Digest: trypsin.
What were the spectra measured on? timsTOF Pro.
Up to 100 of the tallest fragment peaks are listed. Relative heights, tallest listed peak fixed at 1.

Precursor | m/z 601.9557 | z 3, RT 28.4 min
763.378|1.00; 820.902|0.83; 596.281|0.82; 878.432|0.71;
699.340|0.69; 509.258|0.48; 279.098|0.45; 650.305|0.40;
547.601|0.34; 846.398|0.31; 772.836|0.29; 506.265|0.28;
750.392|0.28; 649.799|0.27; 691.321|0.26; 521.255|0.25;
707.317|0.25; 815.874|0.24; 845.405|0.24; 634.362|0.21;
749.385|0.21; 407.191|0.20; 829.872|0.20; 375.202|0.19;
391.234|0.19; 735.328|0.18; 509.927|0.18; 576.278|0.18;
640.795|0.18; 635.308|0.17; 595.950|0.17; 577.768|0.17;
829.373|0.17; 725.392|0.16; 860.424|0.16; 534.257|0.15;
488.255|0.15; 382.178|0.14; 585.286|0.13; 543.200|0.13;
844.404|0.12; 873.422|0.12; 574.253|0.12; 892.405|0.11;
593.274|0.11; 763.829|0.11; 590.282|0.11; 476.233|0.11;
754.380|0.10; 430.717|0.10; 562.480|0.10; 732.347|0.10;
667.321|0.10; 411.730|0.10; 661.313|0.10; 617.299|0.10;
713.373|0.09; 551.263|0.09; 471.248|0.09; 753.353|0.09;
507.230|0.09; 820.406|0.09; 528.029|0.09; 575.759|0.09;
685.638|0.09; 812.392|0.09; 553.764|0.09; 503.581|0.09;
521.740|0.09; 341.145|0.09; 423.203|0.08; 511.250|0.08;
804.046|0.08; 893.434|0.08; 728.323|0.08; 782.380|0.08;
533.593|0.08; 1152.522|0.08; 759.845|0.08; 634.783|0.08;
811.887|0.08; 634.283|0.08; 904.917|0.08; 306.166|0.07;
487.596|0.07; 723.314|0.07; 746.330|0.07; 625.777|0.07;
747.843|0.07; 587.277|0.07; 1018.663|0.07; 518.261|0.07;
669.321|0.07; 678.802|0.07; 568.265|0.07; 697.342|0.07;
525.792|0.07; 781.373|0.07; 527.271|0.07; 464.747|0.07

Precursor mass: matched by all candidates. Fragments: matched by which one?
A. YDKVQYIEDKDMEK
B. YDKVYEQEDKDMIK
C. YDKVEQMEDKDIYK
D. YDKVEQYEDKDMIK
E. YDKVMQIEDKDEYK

It's D: YDKVEQYEDKDMIK. Matching the b and y ions to the spectrum gives 9 for A, 17 for B, 13 for C, 19 for D and 10 for E.

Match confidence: firm
Peaks accounted for:
* 279.10 = b2
* 375.20 = y6++
* 382.18 = b6++
* 391.23 = y3
* 407.19 = b3
* 430.72 = y7-H2O++
* 488.26 = b4-H2O
* 506.27 = b4
* 509.26 = y12+++
* 521.26 = y8++
* 547.60 = y13+++
* 576.28 = y9-H2O++
* 585.29 = y9++
* 595.95 = precursor-H2O+++
* 596.28 = precursor-NH3+++
* 617.30 = b5-H2O
* 634.36 = y5
* 635.31 = b5
* 640.80 = b10-H2O++
* 649.80 = b10++
* 650.31 = b10++ M+1
* 699.34 = y11++
* 707.32 = b11++
* 732.35 = y6-NH3
* 746.33 = b6-NH3
* 749.39 = y6
* 754.38 = y12-H2O++
* 763.38 = y12++
* 763.83 = b12-H2O++
* 772.84 = b12++
* 811.89 = y13-H2O++
* 812.39 = y13-NH3++
* 820.90 = y13++
* 829.37 = b13++
* 829.87 = b13++ M+1
* 860.42 = y7-H2O
* 878.43 = y7
* 1152.52 = y9-NH3